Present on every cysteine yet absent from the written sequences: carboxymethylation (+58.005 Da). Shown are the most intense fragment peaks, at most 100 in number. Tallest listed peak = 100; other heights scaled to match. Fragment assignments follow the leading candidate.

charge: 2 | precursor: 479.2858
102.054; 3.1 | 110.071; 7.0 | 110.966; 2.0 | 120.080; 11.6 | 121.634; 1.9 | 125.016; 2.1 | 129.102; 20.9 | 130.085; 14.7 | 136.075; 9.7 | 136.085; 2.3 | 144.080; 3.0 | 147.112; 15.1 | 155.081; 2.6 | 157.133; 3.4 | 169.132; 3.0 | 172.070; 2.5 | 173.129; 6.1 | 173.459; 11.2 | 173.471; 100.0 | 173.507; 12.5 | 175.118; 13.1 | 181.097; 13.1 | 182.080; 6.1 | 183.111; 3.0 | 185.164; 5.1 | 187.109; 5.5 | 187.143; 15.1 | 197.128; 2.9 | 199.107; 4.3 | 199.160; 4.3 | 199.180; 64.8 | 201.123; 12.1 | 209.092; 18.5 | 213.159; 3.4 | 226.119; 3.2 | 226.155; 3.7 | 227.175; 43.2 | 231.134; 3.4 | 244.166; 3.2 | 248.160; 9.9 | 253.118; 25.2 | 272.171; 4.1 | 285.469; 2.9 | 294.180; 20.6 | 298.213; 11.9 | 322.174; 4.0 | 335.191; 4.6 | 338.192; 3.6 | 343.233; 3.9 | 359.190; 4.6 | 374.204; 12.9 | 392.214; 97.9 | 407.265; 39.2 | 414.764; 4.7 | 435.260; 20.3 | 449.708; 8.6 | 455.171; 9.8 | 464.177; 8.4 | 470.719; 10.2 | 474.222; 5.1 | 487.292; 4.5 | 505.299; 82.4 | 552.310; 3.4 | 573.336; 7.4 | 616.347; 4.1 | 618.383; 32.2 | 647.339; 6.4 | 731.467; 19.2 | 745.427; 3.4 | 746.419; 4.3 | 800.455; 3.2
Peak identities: 392.214 (y4), 505.299 (y5), 618.383 (y6), 129.102 (y1-H2O), 435.260 (b4-H2O), 731.467 (y7), 209.092 (b2-H2O), 147.112 (y1), 130.085 (y1-NH3), 374.204 (y4-H2O), 248.160 (y2), 414.764 (y8²⁺), 359.190 (internal IGST), 335.191 (y3), 487.292 (y5-H2O), 199.107 (a2), 322.174 (b3-H2O), 231.134 (y2-NH3), 102.054 (a1)
Ranking:
* EPLLIGSTK, probability 0.99
Calculated monoisotopic mass: 956.5542 Da | Precursor mass error: +2.9 ppm | Matched intensity: 40% | Bond coverage: 8 of 8 | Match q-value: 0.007 | Precursor neutral mass: 956.557 Da | Stretches of unproven order: none

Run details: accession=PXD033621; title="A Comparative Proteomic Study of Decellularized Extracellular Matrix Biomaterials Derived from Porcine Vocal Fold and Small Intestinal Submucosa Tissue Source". organism=Sus scrofa. The study compares the proteomes of decellularized extracellular matrix (dECM) biomaterials from two porcine tissue sources. Native vocal fold tissue, vocal fold dECM, and a commercial small intestinal submucosa dECM were each analysed in six runs. The sample: material: vocal fold; treatment: decellularized. Proteolysis was carried out with trypsin. The instrument in this experiment was Orbitrap Fusion.